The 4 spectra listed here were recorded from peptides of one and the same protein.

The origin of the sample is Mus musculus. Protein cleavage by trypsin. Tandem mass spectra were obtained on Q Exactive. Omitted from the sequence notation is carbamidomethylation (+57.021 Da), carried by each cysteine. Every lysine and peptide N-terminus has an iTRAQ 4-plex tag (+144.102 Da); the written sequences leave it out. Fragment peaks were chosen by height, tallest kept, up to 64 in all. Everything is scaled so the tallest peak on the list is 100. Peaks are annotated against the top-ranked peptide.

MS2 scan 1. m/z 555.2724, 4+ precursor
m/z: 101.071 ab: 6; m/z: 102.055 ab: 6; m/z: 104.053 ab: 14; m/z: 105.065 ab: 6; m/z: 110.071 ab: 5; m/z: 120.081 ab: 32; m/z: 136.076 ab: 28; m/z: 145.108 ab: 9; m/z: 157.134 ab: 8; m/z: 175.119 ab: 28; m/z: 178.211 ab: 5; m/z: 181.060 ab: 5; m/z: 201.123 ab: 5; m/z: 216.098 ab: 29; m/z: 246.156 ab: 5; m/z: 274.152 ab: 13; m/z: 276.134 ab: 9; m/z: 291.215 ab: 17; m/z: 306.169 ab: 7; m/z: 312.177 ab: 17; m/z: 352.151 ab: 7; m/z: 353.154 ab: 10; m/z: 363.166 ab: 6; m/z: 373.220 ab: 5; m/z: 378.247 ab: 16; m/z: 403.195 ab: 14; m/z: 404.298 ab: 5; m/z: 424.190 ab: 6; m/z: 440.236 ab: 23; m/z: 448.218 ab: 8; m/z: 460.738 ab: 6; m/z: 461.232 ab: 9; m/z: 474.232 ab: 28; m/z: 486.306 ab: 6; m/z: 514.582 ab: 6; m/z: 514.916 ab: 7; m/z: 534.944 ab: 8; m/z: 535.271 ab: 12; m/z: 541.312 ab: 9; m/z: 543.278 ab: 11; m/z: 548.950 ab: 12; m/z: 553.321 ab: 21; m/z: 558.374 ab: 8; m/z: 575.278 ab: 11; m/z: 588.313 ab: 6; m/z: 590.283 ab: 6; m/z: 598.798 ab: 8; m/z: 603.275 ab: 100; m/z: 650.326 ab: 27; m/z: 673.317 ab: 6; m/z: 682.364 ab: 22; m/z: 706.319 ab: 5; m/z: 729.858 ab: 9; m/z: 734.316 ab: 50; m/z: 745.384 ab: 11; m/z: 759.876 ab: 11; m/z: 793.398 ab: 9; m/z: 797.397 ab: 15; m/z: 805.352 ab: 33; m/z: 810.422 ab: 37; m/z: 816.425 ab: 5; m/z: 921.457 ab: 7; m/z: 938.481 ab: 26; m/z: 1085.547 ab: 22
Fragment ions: 175.119 (y1 +R) | 312.177 (y2 +H) | 440.236 (y3 +Q) | 553.321 (y4 +I) | 682.364 (y5 +E) | 810.422 (y6 +Q) | 938.481 (y7 +Q) | 1085.547 (y8 +F) | 543.278 (y8^2) | 274.152 (b1 +E) | 403.195 (b2 +E) | 474.232 (b3 +A) | 603.275 (b4 +E) | 734.316 (b5 +M) | 805.352 (b6 +A) | 793.398 (y6-NH3) | 921.457 (y7-NH3) | 460.738 (y7-H2O^2) | 461.232 (y7-NH3^2) | 598.798 (y9-NH3^2) | 246.156 (a1) | 575.278 (a4) | 706.319 (a5) | 201.123 (int(IS)) | 216.098 (int(SQ)) | 276.134 (int(QF)) | 363.166 (int(SQF)) | 101.071 (immonium Q) | 102.055 (immonium E) | 104.053 (immonium M) | 110.071 (immonium H) | 120.081 (immonium F) | 145.108 (tag ion)
Match: EEAEMAISQFQQEIQHR
Certainty: near certain, 99%
Lower-ranked matches: none found

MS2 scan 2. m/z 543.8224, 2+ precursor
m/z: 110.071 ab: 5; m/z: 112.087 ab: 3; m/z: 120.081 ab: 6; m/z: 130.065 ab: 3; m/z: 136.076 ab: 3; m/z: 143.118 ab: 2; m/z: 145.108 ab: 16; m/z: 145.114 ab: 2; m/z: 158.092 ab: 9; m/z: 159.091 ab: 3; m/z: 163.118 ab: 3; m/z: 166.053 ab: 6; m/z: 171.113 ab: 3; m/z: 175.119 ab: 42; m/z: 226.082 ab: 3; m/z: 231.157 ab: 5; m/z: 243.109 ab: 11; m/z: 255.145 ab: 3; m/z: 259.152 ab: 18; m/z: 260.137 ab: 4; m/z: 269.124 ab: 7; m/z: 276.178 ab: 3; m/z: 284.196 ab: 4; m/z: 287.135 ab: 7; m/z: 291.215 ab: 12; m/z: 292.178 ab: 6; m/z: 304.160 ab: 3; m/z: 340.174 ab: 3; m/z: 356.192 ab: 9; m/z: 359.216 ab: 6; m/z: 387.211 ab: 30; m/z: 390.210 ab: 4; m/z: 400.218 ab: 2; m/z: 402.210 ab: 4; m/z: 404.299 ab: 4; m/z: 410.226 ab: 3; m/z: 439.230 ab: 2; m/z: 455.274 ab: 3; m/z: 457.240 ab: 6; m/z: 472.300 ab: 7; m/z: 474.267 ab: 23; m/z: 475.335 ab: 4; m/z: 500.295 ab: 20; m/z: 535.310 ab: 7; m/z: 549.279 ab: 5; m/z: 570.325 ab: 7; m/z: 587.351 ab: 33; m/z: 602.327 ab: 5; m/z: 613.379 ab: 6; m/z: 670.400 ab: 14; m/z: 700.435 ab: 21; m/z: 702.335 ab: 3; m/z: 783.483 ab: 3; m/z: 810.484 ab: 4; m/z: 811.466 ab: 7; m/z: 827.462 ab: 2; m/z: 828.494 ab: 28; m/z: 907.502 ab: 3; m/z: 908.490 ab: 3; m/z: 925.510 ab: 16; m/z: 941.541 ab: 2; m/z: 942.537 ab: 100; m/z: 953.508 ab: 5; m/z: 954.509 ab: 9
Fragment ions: 175.119 (y1 +R) | 304.160 (y2 +E) | 474.267 (y4 +GL) | 587.351 (y5 +L) | 700.435 (y6 +I) | 828.494 (y7 +Q) | 259.152 (b1 +N) | 387.211 (b2 +Q) | 500.295 (b3 +I) | 613.379 (b4 +L) | 670.400 (b5 +G) | 783.483 (b6 +L) | 158.092 (y1-NH3) | 287.135 (y2-NH3) | 400.218 (y3-NH3) | 457.240 (y4-NH3) | 570.325 (y5-NH3) | 810.484 (y7-H2O) | 811.466 (y7-NH3) | 231.157 (a1) | 359.216 (a2) | 472.300 (a3) | 535.310 (parent-NH3^2) | 143.118 (int(LG-CO)) | 171.113 (int(LG)) | 284.196 (int(ILG)) | 112.087 (immonium R-NH3) | 145.108 (tag ion)
Match: NQILGLER
Certainty: near certain, 99%
Lower-ranked matches: none found

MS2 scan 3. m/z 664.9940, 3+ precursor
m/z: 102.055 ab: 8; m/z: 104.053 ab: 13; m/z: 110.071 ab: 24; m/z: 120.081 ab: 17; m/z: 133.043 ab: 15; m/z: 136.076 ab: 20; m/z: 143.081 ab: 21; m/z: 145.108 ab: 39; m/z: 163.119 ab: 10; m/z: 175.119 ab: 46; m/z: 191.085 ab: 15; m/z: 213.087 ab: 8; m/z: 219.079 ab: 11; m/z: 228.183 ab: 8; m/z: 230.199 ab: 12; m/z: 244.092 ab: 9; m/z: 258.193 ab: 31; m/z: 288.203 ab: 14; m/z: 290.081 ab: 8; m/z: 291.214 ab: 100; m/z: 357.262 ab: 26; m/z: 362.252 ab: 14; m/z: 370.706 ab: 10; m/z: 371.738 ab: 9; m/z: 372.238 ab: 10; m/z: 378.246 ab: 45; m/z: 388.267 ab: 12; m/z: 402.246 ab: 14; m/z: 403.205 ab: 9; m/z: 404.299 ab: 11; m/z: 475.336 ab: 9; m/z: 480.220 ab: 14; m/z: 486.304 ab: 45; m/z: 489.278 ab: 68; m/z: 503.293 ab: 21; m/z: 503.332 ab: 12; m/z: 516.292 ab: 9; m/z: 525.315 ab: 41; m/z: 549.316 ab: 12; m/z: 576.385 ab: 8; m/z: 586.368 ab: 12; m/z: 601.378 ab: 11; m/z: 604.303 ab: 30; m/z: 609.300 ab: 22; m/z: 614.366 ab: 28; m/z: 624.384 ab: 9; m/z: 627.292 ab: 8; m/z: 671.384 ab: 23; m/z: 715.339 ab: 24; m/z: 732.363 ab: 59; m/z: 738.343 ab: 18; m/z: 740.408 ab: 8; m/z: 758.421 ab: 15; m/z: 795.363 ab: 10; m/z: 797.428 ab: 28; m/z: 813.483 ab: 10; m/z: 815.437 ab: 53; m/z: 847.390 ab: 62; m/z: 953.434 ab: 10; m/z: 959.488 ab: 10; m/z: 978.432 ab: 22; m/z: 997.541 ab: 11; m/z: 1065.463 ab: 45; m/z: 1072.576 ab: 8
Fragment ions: 175.119 (y1 +R) | 288.203 (y2 +I) | 402.246 (y3 +N) | 489.278 (y4 +S) | 604.303 (y5 +D) | 732.363 (y6 +Q) | 847.390 (y7 +D) | 978.432 (y8 +M) | 1065.463 (y9 +S) | 258.193 (b1 +L) | 357.262 (b2 +V) | 486.304 (b3 +E) | 614.366 (b4 +Q) | 671.384 (b5 +G) | 758.421 (b6 +S) | 815.437 (b7 +G) | 715.339 (y6-NH3) | 740.408 (b6-H2O) | 797.428 (b7-H2O) | 997.541 (b9-H2O) | 230.199 (a1) | 586.368 (a4) | 191.085 (int(SM-CO)) | 219.079 (int(SM)) | 244.092 (int(DQ)) | 102.055 (immonium E) | 104.053 (immonium M) | 145.108 (tag ion)
Match: LVEQGSGLSMDQDSNIR
Certainty: near certain, 99%
Lower-ranked matches: none found

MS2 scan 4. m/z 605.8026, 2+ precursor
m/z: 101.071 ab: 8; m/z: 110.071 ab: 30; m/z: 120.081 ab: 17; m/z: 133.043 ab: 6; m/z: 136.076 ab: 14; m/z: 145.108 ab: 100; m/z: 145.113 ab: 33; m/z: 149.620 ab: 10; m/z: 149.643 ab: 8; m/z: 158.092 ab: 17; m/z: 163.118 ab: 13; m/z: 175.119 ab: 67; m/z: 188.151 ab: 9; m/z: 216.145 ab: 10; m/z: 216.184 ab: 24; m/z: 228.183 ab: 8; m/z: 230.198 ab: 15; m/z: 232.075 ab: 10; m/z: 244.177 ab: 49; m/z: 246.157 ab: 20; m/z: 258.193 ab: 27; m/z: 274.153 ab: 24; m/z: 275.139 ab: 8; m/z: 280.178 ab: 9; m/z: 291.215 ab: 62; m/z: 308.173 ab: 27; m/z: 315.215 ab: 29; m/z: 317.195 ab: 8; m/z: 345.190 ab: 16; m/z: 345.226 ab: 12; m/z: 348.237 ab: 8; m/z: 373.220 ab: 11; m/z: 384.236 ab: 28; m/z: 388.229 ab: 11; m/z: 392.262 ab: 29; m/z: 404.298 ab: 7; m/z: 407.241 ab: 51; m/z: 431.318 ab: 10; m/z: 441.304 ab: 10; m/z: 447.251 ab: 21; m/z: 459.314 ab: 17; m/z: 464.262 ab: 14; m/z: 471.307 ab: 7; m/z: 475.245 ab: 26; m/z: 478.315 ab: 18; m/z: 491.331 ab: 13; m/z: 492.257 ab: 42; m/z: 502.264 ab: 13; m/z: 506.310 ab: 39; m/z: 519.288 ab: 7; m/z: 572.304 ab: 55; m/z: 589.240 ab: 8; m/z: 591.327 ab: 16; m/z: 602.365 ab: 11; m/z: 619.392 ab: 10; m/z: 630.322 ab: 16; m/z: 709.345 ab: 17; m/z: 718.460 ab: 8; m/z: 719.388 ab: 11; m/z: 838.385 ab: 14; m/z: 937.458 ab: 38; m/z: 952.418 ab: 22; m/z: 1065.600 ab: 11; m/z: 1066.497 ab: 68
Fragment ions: 175.119 (y1 +R) | 709.345 (y5) | 838.385 (y6 +E) | 937.458 (y7 +V) | 274.153 (b1 +E) | 373.220 (b2 +V) | 502.264 (b3 +E) | 630.322 (b4 +Q) | 158.092 (y1-NH3) | 246.157 (a1) | 345.226 (a2) | 101.071 (immonium Q) | 120.081 (immonium F) | 145.108 (tag ion)
Match: EVEQFQMR
Certainty: near certain, 99%
Lower-ranked matches: none found

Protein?
Cilia- and flagella-associated protein 58 (Cfap58, B2RW38).

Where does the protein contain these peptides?
LVEQGSGLSMDQDSNIR (133-149), EEAEMAISQFQQEIQHR (191-207), EVEQFQMR (273-280), NQILGLER (356-363).

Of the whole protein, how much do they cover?
Residue count: 50 covered of 873 total (6%).